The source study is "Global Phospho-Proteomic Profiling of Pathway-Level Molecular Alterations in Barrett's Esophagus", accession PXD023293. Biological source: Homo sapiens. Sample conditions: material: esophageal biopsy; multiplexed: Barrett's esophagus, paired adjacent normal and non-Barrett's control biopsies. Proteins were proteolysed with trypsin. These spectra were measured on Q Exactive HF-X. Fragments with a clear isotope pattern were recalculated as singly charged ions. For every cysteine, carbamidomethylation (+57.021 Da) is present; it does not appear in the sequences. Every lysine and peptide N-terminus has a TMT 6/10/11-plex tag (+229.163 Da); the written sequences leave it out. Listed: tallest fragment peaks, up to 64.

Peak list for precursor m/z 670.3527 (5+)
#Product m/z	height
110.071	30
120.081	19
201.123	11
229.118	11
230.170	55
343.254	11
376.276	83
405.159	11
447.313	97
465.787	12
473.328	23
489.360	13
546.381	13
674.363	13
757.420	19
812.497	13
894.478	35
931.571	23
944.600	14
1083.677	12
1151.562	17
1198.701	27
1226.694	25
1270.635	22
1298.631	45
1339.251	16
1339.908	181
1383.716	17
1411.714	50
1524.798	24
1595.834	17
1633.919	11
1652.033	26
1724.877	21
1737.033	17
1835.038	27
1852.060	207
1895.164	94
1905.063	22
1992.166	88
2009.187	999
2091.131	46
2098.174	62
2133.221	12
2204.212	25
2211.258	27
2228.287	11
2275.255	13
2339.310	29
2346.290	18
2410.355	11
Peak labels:
376.276: y1 +K
447.313: y2 +A
546.381: y3 +V
757.420: b5
894.478: b6 +H
1151.562: b8 +PC
1298.631: b9 +F
1411.714: b10 +I
1524.798: b11 +I
1595.834: b12 +A
1724.877: b13 +E
1270.635: a9
1383.716: a10
110.071: H immonium
120.081: F immonium
230.170: whole tag
Potential peptides:
1) WVGGQHPCFIIAEIGQNHQGDLDVAK: probable, 90%
Molecular formula: C144[13C]8H233N39[15N]2O42S | Calculated monoisotopic mass: 3346.7287 Da | Explained intensity: 21% | Bonds covered: 11 of 25 | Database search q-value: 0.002 | Taxon: Homo sapiens | Precursor neutral mass: 3346.727 Da | Order taken from the database: W1-Q5, P7-C8, I14-D23